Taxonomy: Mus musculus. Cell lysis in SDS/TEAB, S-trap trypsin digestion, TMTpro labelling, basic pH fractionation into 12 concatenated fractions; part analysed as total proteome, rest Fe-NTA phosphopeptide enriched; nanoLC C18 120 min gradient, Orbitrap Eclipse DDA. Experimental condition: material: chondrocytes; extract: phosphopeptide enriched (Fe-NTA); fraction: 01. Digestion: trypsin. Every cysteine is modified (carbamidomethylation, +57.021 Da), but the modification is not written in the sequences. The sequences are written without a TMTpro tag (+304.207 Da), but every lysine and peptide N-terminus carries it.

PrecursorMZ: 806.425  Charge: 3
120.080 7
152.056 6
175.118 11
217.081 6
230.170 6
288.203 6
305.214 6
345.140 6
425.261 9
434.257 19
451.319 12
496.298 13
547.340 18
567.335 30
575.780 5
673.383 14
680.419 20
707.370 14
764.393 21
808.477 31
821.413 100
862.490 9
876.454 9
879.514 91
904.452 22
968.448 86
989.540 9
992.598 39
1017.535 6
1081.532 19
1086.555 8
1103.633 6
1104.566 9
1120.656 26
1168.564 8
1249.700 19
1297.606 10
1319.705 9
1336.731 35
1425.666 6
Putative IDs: {"ELCGGM(ox)ISEQIAQLAAHLR": 0.99}
Chemical formula: C96[13C]7H174N28[15N]2O32S2
Theoretical neutral mass: 2416.2527 Da
Cleavages seen: 18 of 18
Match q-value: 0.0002
Protein: Collagen, type IX, alpha 3 (Col9a3, A2ACT7)
Location: 523-541
Residues the ladder does not order: none
Peaks accounted for:
y1	175.118
internal-SE	217.081
y2	288.203
cleaved tag	305.214
internal-SEQ	345.140
y3	425.261
b1	434.257
y4	496.298
b2	547.340
y5	567.335
y6	680.419
b3	707.370
b4	764.393
y7	808.477
b5	821.413
y8-NH3	862.490
y8	879.514
b6-CH4SO	904.452
b6	968.448
y9	992.598
b7-CH4SO	1017.535
b7	1081.532
y10-NH3	1103.633
b8-CH4SO	1104.566
y10	1120.656
b8	1168.564
y11	1249.700
b9	1297.606
y12-NH3	1319.705
y12	1336.731
b10	1425.666